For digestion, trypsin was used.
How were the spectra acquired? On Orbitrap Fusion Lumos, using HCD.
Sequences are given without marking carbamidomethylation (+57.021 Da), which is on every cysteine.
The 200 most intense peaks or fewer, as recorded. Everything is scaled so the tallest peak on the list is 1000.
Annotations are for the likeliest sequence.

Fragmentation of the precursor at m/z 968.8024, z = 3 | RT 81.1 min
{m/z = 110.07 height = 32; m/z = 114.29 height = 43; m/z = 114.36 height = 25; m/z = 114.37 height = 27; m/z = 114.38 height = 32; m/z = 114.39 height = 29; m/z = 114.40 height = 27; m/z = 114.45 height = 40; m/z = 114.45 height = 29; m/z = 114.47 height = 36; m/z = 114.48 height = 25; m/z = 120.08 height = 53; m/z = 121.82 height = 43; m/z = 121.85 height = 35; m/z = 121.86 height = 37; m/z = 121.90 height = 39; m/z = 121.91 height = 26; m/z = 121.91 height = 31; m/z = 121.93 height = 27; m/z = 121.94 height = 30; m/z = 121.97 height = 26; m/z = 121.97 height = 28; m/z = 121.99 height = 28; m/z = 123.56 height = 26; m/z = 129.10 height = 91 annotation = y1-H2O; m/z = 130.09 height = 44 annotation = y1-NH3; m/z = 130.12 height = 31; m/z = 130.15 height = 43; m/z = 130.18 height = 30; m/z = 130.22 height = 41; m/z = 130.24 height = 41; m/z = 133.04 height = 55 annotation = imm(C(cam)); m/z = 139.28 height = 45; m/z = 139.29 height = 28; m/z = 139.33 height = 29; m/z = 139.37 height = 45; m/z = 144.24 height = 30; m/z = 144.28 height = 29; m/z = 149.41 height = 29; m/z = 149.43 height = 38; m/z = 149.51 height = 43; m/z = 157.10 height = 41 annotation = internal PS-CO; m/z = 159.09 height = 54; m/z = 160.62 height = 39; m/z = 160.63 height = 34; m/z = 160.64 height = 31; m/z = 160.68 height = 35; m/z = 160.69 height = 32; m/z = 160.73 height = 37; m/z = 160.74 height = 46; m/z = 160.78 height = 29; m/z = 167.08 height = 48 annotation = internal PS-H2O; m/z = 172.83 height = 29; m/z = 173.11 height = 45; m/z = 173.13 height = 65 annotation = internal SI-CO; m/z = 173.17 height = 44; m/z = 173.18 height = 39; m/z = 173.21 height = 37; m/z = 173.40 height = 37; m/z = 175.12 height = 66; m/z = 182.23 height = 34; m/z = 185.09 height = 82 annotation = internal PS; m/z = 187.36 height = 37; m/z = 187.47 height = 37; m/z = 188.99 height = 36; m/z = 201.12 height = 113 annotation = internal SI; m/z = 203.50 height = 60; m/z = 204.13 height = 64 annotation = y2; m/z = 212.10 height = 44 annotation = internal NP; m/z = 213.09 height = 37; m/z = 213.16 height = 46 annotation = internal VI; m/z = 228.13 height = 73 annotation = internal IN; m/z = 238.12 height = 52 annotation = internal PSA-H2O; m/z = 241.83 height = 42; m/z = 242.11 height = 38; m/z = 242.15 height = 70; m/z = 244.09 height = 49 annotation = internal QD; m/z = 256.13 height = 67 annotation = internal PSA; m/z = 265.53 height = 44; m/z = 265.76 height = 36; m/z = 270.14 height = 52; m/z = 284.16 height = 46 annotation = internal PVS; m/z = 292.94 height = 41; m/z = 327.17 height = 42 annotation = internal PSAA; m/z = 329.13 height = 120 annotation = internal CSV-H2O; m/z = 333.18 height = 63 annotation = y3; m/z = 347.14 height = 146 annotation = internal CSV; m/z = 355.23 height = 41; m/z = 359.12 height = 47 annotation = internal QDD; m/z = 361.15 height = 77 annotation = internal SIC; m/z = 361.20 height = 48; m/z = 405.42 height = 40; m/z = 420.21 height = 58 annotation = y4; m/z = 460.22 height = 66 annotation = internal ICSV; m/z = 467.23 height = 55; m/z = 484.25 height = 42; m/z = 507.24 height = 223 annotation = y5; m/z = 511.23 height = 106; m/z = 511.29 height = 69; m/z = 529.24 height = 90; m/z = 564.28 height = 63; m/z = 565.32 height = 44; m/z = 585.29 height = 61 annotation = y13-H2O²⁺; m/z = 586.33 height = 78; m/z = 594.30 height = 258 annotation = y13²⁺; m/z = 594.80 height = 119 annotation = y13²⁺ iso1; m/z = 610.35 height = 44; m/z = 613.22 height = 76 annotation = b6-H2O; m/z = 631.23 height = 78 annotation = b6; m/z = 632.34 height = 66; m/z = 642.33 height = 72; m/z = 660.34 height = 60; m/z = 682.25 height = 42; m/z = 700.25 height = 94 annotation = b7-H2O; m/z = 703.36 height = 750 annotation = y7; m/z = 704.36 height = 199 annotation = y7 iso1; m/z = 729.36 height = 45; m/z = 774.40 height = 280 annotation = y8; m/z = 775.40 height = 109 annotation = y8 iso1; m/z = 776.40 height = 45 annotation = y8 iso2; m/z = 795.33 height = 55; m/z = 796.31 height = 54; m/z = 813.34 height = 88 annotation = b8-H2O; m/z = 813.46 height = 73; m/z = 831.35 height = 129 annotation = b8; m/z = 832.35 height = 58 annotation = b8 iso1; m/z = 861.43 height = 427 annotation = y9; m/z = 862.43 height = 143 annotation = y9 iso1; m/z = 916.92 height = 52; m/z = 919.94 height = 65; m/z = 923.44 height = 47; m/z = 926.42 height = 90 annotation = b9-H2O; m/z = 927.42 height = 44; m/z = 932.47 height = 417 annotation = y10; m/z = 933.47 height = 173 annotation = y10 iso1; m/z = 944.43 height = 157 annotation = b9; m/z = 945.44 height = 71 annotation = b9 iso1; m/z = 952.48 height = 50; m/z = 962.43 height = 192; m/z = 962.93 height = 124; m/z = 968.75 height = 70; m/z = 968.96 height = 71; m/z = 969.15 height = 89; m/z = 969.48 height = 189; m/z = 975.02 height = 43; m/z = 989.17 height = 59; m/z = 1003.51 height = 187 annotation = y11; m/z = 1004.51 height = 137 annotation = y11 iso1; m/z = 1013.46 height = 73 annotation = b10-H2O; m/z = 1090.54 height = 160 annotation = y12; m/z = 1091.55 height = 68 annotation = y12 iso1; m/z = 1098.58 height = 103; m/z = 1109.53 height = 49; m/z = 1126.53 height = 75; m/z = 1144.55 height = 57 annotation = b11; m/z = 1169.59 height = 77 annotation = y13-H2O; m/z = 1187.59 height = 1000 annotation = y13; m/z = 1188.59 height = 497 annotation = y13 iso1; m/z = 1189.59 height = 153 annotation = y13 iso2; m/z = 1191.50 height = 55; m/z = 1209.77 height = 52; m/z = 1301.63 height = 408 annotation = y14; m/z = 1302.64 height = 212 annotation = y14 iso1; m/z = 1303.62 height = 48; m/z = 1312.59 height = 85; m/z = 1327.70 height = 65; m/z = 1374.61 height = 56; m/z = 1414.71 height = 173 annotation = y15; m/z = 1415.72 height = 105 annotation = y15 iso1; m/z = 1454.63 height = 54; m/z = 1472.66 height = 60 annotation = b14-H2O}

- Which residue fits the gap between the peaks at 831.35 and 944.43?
  The separation is 113.08, consistent with leucine or isoleucine (L/I) at residue mass 113.08.

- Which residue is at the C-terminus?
  Lysine, i.e. K.

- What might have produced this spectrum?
  1. GSQDDQSILSICSVINPSAASAPVSSEGK, probability 0.99

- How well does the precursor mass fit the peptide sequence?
  The computed m/z is 968.8012; the error is therefore +1.2 ppm.

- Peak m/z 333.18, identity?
  For m/z 333.18, the assignment is y3: the last 3 residues (EGK), charge 1+.